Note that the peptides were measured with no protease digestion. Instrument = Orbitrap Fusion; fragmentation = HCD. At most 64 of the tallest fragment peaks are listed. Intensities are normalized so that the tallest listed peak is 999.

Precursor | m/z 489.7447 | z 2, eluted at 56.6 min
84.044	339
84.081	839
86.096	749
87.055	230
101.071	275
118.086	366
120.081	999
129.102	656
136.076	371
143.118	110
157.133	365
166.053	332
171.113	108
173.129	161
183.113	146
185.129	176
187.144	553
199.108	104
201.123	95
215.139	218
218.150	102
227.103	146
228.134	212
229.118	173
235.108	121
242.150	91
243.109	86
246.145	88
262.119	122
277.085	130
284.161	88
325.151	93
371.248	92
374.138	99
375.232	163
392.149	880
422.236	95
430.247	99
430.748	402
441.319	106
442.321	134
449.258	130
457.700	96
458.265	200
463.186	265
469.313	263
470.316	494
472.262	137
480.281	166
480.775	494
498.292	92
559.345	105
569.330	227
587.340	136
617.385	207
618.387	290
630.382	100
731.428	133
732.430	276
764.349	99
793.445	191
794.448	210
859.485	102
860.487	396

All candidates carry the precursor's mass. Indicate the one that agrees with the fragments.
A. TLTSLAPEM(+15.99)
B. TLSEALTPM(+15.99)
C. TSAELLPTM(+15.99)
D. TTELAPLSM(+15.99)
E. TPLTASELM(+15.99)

The answer is A. Ion types: b and y; matched: 6 for A, 3 for B, 1 for C, 1 for D and 2 for E.

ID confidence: 99%
Fragment assignments: 84.044 Imm-E-H2O, 86.096 Imm-L/I, 166.053 y1, 187.144 a2, 215.139 b2, 277.085 y2-H2O, 374.138 y3-H2O, 392.149 y3, 463.186 y4, 498.292 b5-H2O, 559.345 a6, 569.330 b6-H2O, 587.340 b6, 764.349 y7